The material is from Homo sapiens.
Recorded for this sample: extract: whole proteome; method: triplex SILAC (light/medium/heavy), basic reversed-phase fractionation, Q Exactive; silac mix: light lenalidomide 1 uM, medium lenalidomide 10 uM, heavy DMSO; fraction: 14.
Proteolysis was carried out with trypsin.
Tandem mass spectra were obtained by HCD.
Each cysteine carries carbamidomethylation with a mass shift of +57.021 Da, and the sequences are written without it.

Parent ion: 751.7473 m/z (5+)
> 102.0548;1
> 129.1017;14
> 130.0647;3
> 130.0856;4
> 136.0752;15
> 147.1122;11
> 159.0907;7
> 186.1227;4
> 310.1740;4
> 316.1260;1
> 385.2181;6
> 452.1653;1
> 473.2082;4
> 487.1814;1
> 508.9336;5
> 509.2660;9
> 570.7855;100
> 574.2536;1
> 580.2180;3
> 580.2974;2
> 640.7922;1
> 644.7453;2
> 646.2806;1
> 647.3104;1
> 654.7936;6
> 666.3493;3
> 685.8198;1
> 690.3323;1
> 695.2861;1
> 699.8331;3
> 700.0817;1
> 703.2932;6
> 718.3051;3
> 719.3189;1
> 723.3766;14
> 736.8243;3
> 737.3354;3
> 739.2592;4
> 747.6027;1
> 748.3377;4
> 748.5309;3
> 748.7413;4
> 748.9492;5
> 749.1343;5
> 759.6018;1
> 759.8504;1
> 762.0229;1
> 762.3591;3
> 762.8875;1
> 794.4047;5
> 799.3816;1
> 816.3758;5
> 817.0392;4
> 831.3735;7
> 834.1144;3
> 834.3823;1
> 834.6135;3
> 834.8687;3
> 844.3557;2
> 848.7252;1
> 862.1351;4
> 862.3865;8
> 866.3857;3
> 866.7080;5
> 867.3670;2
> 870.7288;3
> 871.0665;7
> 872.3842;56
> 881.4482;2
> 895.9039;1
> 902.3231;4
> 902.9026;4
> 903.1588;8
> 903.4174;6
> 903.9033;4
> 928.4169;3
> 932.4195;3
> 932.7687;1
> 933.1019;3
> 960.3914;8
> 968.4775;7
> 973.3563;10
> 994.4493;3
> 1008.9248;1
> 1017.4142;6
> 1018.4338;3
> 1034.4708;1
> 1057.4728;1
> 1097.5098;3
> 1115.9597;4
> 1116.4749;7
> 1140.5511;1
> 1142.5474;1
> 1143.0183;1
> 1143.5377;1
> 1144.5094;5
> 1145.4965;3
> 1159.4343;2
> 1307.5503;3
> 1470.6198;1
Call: NRSDTEQEGKYYSEEAEVDLRDPGRDYELYK (99%)
Molecular formula: C160H240N44O61
Monoisotopic mass: 3753.7031 Da
Precursor mass error: -0.8 ppm
Share of listed intensity explained: 60%
Bonds covered: 14 of 30
Source protein: THO complex subunit 5 (THOC5, Q13769)
Species: Homo sapiens
Annotated peaks: 570.7855 = y9(2+); 872.3842 = b22(3+); 136.0752 = Y immonium; 129.1017 = y1-H2O; 147.1122 = y1; 509.2660 = y12(3+)+i; 960.3914 = b8; 968.4775 = y7-H2O; 871.0665 = y21(3+)+i; 703.2932 = b6; 1017.4142 = b9; 385.2181 = int DLR; 654.7936 = b11(2+); 508.9336 = y12(3+); 816.3758 = y20(3+); 186.1227 = int GK; 310.1740 = y2; 1115.9597 = b19(2+); 130.0856 = y1-NH3; 473.2082 = b4; 748.3377 = p-NH3(5+); 1145.4965 = b10; 932.4195 = y23(3+); 762.3591 = y19(3+)+i; 870.7288 = y21(3+); 718.3051 = int PGRDYE; 844.3557 = b14(2+); 580.2974 = y14(3+); 762.8875 = y12(2+); 574.2536 = b5; 1140.5511 = y9; 762.0229 = y19(3+); 102.0548 = E immonium; 1142.5474 = y19(2+); 646.2806 = b11-NH3(2+); 1008.9248 = b17(2+)